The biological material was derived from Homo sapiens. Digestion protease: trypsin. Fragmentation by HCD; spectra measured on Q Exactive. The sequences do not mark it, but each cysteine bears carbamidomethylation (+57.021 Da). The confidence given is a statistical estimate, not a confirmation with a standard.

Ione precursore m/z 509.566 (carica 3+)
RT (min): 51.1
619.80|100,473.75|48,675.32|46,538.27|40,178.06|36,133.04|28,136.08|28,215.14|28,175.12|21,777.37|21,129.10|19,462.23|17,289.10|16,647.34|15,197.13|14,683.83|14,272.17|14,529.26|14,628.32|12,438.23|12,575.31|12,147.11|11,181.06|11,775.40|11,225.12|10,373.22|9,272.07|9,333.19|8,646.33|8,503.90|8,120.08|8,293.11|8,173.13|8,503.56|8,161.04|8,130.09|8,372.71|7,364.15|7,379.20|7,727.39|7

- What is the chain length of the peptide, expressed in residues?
  Peptide length = 12 residues.

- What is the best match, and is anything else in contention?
  1. CQYEAMVEANRR - 99%

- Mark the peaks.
  133.04 a_1, 136.08 Y immonium, 175.12 y_1, 272.07 b_2-NH3, 289.10 b_2, 293.11 internal YE, 364.15 internal YEA, 372.71 y_6++, 438.23 y_7++, 473.75 y_8++, 503.56 parent-H2O+++, 503.90 parent-NH3+++, 529.26 y_9-H2O++, 538.27 y_9++, 619.80 y_10++, 628.32 y_5-NH3, 675.32 y_11-NH3++, 683.83 y_11++, 727.39 y_6-NH3

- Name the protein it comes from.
  Keratin, type I cuticular Ha2 (KRT32, Q14532), residues 270 to 281.

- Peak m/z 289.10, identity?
  Peak at m/z 289.10, assigned b_2: the first 2 residues (CQ), charge 1+.

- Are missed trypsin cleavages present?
  1, C-terminal to R11.